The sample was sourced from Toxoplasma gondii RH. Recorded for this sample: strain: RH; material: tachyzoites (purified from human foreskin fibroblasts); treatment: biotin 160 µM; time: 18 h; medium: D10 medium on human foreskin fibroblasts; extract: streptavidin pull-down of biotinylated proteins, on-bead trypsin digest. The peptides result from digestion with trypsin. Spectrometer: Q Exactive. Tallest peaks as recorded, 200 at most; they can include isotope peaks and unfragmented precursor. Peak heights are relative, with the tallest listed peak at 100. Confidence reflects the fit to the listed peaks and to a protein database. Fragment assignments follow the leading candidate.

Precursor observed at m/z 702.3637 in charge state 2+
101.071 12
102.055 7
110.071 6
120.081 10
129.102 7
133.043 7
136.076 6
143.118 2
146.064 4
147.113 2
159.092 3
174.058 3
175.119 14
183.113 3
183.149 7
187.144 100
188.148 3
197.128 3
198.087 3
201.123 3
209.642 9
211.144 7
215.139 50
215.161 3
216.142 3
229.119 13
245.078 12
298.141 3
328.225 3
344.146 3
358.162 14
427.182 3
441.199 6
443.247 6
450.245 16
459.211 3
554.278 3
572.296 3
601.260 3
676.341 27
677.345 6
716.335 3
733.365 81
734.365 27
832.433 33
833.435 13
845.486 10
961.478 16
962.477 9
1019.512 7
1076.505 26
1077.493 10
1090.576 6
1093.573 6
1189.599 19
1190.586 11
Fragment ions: 175.119 [y1], 450.245 [y4], 676.341 [y6], 733.365 [y7], 832.433 [y8], 961.478 [y9], 1076.505 [y10], 1189.599 [y11], 215.139 [b2], 328.225 [b3], 443.247 [b4], 572.296 [b5], 716.335 [y7-NH3], 197.128 [b2-H2O], 554.278 [b5-H2O], 187.144 [a2], 201.123 [int. LD-CO], 229.119 [int. LD], 245.078 [int. DE], 344.146 [int. DEV], 358.162 [int. LDE], 102.055 [imm(E)], 120.081 [imm(F)], 188.148 [a2 M+1], 216.142 [b2 M+1], 677.345 [y6 M+1], 734.365 [y7 M+1], 833.435 [y8 M+1], 962.477 [y9 M+1]
Putative IDs:
  TLLDEVGPEGFAR	high
Mods: none; Matched intensity: 78%; Bonds covered: 8 of 12; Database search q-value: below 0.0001; From protein: pyruvate carboxylase (BN1205_032410, V4YQK1); Position in protein: 757-769; Taxon: Toxoplasma gondii; Stretches of unproven order: T1-L2, P8-E9, G10-A12